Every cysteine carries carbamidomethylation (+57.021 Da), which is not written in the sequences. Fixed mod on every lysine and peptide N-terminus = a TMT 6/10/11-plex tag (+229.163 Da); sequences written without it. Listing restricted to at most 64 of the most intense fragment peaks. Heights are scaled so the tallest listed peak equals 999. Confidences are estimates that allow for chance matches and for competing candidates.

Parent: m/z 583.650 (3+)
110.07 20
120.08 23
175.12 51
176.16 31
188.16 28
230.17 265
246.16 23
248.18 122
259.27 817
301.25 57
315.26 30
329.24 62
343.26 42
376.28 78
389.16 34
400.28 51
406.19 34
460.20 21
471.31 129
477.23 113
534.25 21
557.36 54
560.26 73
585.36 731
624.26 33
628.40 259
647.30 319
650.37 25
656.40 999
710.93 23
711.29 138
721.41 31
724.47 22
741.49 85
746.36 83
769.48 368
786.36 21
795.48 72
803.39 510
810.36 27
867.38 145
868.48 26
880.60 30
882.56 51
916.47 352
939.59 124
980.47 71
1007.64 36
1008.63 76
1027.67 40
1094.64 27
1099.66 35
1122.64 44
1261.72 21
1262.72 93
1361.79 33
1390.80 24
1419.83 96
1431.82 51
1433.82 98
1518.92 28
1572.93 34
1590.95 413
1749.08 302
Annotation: 175.12 -> y(1) +R, 246.16 -> y(2) +A, 406.19 -> y(3) +C, 477.23 -> y(4) +A, 624.26 -> y(5) +M[Oxidation], 711.29 -> y(6) +S, 810.36 -> y(7) +V, 867.38 -> y(8) +G, 980.47 -> y(9) +L, 343.26 -> b(1) +L, 400.28 -> b(2) +G, 471.31 -> b(3) +A, 585.36 -> b(4) +N, 656.40 -> b(5) +A, 769.48 -> b(6) +I, 882.56 -> b(7) +L, 939.59 -> b(8) +G, 389.16 -> y(3)-NH3, 460.20 -> y(4)-NH3, 560.26 -> y(5)-CH4SO, 647.30 -> y(6)-CH4SO, 746.36 -> y(7)-CH4SO, 803.39 -> y(8)-CH4SO, 916.47 -> y(9)-CH4SO, 315.26 -> a(1), 557.36 -> a(4), 628.40 -> a(5), 741.49 -> a(6), 230.17 -> intact tag
Best match: LGANAILGVSM[Oxidation]ACAR
P(correct): 99%
Mods: oxidation on M11; Calculated mass: 1747.9276 Da; Matched intensity: 64%; Protein: Enolase (eno, P37869); Protein's organism: Bacillus subtilis; Precursor neutral mass: 1747.928 Da; Stretches of unproven order: none
Probable co-eluting peptide: VYGTAFFKK [z=3] - 376.28 -> y(1), 650.37 -> b(4), 721.41 -> b(5), 868.48 -> b(6), 880.60 -> y(3), 1027.67 -> y(4)

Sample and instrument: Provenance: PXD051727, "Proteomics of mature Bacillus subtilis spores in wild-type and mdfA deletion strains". Organism of origin: Bacillus subtilis PY79. Sample details: strain: PY79; material: mature spores; extract: high pH reversed-phase peptide fraction; fraction: 8. Proteins were subjected to digestion with trypsin. Measured on Orbitrap Fusion.